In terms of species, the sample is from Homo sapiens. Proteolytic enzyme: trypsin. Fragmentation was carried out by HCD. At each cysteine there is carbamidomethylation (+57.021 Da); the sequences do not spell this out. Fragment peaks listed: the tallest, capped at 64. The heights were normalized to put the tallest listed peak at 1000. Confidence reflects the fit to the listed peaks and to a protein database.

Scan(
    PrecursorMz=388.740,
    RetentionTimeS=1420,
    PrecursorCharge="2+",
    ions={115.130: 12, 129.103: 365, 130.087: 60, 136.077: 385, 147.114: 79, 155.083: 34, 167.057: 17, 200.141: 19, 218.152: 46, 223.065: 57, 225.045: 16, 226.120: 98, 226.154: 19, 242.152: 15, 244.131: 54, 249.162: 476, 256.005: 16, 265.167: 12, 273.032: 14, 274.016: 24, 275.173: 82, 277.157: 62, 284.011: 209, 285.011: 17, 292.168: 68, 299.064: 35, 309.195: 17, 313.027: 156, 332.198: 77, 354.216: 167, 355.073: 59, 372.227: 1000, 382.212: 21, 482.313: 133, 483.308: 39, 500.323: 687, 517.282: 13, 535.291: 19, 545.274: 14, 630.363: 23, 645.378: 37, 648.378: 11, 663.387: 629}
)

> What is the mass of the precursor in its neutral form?
775.465 Da, i.e. (m/z − 1.00728) × 2.

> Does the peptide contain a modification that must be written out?
Modifications to report: none.

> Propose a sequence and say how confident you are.
* LYKPGAK, secure

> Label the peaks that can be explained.
| m/z | ion |
|---|---|
| 147.114 | y_1 |
| 218.152 | y_2 |
| 275.173 | y_3 |
| 372.227 | y_4 |
| 500.323 | y_5 |
| 663.387 | y_6 |
| 332.198 | y_6^2 |
| 277.157 | b_2 |
| 630.363 | b_6 |
| 129.103 | y_1-H2O |
| 130.087 | y_1-NH3 |
| 200.141 | y_2-H2O |
| 354.216 | y_4-H2O |
| 242.152 | y_5-NH3^2 |
| 249.162 | a_2 |
| 155.083 | int PG |
| 226.120 | int PGA |
| 226.154 | int KP |
| 292.168 | int YK |
| 136.077 | imm(Y) |

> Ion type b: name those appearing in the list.
b2 and b6.